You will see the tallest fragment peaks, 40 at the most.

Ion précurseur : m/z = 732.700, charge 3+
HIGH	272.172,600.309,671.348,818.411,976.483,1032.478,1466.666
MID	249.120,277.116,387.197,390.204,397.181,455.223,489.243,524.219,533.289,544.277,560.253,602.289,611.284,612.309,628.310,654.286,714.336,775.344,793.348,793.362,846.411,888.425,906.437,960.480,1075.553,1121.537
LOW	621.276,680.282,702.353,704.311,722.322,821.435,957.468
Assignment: FEIATC(+57.02)AISGAVGTFANVDPR [almost certain]
Modified residues: carbamidomethylation on C6; Formula: C96H150N26O31S; Monoisotopic mass: 2195.0681 Da; Matched intensity: 69%; Bond coverage: 12 of 20; From protein: Adenylosuccinate lyase (CCNA_02572, A0A0H3CCG5); Species: Caulobacter vibrioides
Fragment annotation: y2 = 272.172; y9 = 976.483; y5 = 600.309; y6 = 671.348; b10-H2O = 1032.478; y7 = 818.411; b2 = 277.116; a2 = 249.120; b8 = 906.437; b3 = 390.204; b11 = 1121.537; b7 = 793.348; y10 = 1075.553; y19(2+) = 960.480; b7-H2O = 775.344; y3 = 387.197; b5-H2O = 544.277; b8-H2O = 888.425; b6-H2O = 704.311; b6 = 722.322

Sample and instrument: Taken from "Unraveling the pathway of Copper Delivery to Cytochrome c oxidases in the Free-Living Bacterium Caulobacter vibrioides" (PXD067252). Species sampled: Caulobacter vibrioides NA1000. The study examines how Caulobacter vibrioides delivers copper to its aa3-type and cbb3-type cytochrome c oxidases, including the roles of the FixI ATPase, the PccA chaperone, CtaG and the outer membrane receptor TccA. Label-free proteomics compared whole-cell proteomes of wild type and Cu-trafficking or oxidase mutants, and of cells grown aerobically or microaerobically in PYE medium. The peptides come from proteins digested with trypsin. Acquired on timsTOF Pro.